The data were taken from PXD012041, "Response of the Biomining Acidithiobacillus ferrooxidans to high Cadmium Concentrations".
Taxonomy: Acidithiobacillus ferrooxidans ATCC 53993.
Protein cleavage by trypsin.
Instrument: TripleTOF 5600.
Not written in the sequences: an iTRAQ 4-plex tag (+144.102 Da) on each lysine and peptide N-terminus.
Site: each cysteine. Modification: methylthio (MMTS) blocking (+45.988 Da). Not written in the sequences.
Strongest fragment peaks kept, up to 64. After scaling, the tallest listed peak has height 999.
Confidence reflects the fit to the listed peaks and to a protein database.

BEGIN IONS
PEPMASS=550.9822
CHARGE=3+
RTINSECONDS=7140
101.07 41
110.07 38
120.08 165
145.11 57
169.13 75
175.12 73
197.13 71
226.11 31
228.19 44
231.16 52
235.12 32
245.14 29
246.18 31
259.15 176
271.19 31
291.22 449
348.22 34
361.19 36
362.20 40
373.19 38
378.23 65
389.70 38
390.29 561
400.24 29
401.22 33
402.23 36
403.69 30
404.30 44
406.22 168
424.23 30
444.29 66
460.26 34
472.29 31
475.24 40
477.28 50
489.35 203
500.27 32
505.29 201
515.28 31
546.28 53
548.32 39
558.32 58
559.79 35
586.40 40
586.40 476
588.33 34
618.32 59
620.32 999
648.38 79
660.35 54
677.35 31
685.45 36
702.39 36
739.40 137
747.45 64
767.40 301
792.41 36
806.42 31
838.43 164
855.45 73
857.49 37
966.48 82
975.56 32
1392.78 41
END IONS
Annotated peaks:
291.22  y_1
390.29  y_2
489.35  y_3
586.40  y_4
259.15  b_1
406.22  b_2
505.29  b_3
620.32  b_4
767.40  b_5
838.43  b_6
966.48  b_7
231.16  a_1
378.23  a_2
169.13  internal VP-CO
197.13  internal VP
120.08  Imm-F
145.11  cleaved tag
Candidate: NFVDFAQVPVVK 99%
Mods: only the fixed ones
Molecular formula: C73[13C]6H123N17[15N]2O19
Calculated monoisotopic mass: 1649.9385 Da
Intensity explained: 68%
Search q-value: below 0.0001
Precursor neutral mass: 1649.925 Da
Order taken from the database: none